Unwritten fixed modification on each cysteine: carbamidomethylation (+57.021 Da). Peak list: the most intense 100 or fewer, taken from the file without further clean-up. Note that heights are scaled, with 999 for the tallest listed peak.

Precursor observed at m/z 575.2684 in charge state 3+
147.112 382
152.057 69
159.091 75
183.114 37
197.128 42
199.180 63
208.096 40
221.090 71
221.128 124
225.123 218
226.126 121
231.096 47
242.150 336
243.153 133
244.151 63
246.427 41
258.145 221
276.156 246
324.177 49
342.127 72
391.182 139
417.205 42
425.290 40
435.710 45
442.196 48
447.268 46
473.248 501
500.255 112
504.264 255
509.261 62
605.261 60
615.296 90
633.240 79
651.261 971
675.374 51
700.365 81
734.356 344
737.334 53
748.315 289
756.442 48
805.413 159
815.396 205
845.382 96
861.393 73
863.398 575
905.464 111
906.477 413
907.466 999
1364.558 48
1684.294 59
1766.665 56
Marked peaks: 147.112 [y1], 231.096 [internal ET], 258.145 [y2-H2O], 276.156 [y2], 342.127 [internal EDP], 391.182 [y3], 504.264 [y4], 615.296 [y5-H2O], 651.261 [b5], 734.356 [y6], 748.315 [b6], 845.382 [y7-H2O], 861.393 [b7], 863.398 [y7]
Peptide call: KYDEDPIETEIDEK [99%]
Calculated monoisotopic mass: 1722.7836 Da
Bond coverage: 8 of 13
Protein's organism: Caenorhabditis elegans
Neutral mass: 1722.783 Da
Order taken from the database: K1-D5, T9-E10

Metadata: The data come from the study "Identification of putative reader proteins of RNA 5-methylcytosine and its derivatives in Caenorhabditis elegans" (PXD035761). Organism: Caenorhabditis elegans. Sample conditions: material: whole worm lysate, RNA bait pulldown; time: gravid adult; medium: NGM plates with E. coli HB101. The enzyme used for digestion was trypsin. The spectra were recorded on Q Exactive. Charge deconvolution was applied to those fragments whose charge was readable.